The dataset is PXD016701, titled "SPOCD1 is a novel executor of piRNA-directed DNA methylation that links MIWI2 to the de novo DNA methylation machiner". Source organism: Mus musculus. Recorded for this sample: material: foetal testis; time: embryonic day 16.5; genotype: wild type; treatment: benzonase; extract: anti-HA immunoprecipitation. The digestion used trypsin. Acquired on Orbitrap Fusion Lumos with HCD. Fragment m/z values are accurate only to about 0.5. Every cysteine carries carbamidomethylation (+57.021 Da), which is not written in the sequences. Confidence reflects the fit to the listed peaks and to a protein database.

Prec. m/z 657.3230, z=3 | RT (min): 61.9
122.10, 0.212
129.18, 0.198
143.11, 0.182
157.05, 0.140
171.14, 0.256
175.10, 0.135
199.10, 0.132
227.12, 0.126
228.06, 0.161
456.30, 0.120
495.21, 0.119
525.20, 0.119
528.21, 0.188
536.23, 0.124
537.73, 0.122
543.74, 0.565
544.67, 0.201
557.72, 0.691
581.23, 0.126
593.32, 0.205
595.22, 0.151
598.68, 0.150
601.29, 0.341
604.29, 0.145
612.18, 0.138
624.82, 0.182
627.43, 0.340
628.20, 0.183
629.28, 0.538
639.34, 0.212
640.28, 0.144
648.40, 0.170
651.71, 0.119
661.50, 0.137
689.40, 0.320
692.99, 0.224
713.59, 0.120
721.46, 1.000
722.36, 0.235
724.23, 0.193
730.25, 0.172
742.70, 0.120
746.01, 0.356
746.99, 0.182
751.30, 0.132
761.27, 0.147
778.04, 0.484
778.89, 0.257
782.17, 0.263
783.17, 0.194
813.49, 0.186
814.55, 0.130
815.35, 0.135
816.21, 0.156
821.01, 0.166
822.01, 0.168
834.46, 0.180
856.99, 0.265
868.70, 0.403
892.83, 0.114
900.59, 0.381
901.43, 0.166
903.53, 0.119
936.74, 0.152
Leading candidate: VASSALGMGPQHAM[Oxidation]QIAER, probability 0.98
Chemical formula: C81H136N26O27S2
Share of listed intensity explained: 27%
Bond coverage: 10 of 18
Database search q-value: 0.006
Source protein: DNA topoisomerase 3-beta-1 (Top3b, Q9Z321)
Location: 309-327
Species: Mus musculus
Measured neutral mass: 1968.947 Da
Peak labels: 175.10: y1+ +R, 834.46: y7+, 627.43: y11++, 692.99: y12++ +M, 721.46: y13++ +G, 778.04: y14++ +L, 813.49: y15++ +A, 856.99: y16++ +S, 900.59: y17++ +S, 171.14: b2+ +VA, 604.29: b13++, 143.11: a2+